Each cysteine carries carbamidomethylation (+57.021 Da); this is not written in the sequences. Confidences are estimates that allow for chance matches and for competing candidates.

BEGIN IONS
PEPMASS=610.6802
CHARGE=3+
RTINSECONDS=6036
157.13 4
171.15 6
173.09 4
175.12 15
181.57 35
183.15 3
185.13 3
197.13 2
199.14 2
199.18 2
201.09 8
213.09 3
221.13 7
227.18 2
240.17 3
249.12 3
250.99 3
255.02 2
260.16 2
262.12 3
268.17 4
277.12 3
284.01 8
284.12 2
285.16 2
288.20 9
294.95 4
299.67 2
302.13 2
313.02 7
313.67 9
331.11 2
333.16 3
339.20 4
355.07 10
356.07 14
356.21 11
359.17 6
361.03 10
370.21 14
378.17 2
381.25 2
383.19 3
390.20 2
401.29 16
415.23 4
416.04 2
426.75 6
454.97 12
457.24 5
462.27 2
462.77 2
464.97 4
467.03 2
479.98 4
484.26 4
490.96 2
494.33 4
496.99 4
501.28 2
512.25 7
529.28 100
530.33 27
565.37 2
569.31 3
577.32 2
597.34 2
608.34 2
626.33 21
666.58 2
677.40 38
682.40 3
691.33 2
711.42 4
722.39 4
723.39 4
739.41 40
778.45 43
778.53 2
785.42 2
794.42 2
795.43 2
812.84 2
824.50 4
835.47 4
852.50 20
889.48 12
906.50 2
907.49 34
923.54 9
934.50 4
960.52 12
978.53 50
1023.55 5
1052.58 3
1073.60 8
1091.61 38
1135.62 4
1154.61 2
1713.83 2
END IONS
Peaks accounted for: y1 +R = 175.12; y2 +I = 288.20; y3 +L = 401.29; y4 +E = 530.33; y5 +F = 677.40; y5++ = 339.20; y6 +T = 778.45; y7 +E = 907.49; y8 +A = 978.53; y9 +L = 1091.61; b2 +K[Acetyl]P = 268.17; b3 +F = 415.23; b4 +N = 529.28; b5 +P = 626.33; b5++ = 313.67; b6 +L = 739.41; b6++ = 370.21; b7 +L = 852.50; b7++ = 426.75; b8 +A = 923.54; b8++ = 462.27; b9 +E = 1052.58; b10++ +T = 577.32; y7-H2O = 889.48; y8-H2O = 960.52; y9-H2O = 1073.60; b4-NH3 = 512.25; b6-NH3 = 722.39; b7-NH3 = 835.47; b8-NH3 = 906.50; b10-H2O = 1135.62; a2 = 240.17; a4 = 501.28; a6 = 711.42; a7 = 824.50; int LA-CO = 157.13; int AE-CO = 173.09; int LA = 185.13; int LL-CO = 199.18; int AE = 201.09; int TF-CO = 221.13; int LL = 227.18; int TF = 249.12; int FN = 262.12; int FE = 277.12; int AET-H2O = 284.12; int AET = 302.13; int PFN = 359.17; int ETF = 378.17; int FEL = 390.20; int PFNPL = 569.31; int PFNPLL = 682.40; b8++ isotope = 462.77
Best match: K[Acetyl]PFNPLLAETFELIR [0.75]; [Acetyl]-KPFNPLLAETFELIR [0.20]
Positional isomers that this scan does not fully resolve.
Protein: Oxysterol-binding protein homolog 3 (OSH3, P38713); Location: 717-731; Neutral mass: 1829.019 Da

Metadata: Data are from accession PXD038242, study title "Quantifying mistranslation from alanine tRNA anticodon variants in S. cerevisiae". The analysed material came from Saccharomyces cerevisiae. Cleaved with trypsin. The fragmentation method was HCD, and the measurements were made on Orbitrap Eclipse.